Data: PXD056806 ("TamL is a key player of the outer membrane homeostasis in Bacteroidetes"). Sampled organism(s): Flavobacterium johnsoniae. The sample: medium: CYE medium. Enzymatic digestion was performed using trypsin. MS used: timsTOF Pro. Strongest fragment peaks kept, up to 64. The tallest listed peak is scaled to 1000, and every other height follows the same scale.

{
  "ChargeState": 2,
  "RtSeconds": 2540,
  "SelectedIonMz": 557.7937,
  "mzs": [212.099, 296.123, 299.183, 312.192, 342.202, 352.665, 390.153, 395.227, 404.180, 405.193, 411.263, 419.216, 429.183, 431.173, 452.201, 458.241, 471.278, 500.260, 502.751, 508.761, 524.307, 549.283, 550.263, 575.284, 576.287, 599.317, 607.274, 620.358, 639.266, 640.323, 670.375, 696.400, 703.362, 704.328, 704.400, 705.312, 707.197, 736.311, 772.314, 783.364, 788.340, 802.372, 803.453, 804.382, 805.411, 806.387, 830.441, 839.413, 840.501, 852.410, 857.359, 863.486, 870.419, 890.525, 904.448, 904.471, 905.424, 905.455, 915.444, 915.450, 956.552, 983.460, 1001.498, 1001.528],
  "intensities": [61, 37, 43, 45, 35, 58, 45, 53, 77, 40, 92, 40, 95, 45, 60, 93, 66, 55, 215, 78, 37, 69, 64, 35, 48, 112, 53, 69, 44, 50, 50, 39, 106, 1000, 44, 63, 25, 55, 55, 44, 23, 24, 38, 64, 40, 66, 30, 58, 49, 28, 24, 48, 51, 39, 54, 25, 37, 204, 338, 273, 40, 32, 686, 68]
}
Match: IPTVPMAQ(+0.98)EK
Confidence in the match: fair
Other possibilities: -
Neutral mass: 1113.573 Da
Fragment ions:
405.193: y3
607.274: y5
704.328: y6
352.665: y6++
904.448: y8
1001.498: y9
312.192: b3
411.263: b4
549.283: prec-NH3++
395.227: int(PTVP)
429.183: int(PMAQ(+0.98))